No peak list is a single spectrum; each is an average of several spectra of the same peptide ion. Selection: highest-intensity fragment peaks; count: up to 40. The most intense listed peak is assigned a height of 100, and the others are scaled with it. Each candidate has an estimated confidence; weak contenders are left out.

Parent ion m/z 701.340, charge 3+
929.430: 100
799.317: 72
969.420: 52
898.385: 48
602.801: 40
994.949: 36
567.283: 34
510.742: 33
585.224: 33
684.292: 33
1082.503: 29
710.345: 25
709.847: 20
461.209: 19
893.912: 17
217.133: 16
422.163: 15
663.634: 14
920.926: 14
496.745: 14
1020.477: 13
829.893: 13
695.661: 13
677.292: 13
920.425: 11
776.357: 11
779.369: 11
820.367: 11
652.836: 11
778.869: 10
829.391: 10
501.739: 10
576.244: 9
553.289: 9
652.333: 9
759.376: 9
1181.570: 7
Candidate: LMAETHHTVLAVDVYC(+57.02)DK
Confidence: near certain
Molecular formula: C91H144N24O29S2; Calculated mass: 2100.9972 Da; Intensity explained: 93%; Cleavages seen: 16 of 17
Interpreted peaks: {"a2": 217.13, "y3": 422.16, "b8²⁺": 461.21, "b9-H2O²⁺": 501.74, "b9²⁺": 510.74, "b10²⁺": 567.28, "y4": 585.22, "b11²⁺": 602.80, "b12²⁺": 652.33, "b12²⁺+i": 652.84, "y17³⁺": 663.63, "y5": 684.29, "prec-NH3³⁺": 695.66, "b13²⁺": 709.85, "y12²⁺": 710.35, "b14²⁺": 759.38, "y13²⁺": 778.87, "y13²⁺+i": 779.37, "y6": 799.32, "b7": 820.37, "y14²⁺": 829.39, "y14²⁺+i": 829.89, "y15²⁺": 893.91, "y7": 898.39, "y16-H2O²⁺": 920.43, "b16²⁺": 920.93, "y16²⁺": 929.43, "y8": 969.42, "y17²⁺": 994.95, "b9": 1020.48, "y9": 1082.50, "y10": 1181.57}

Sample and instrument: The sample originates from Zea mays. Fragmentation mode: CID.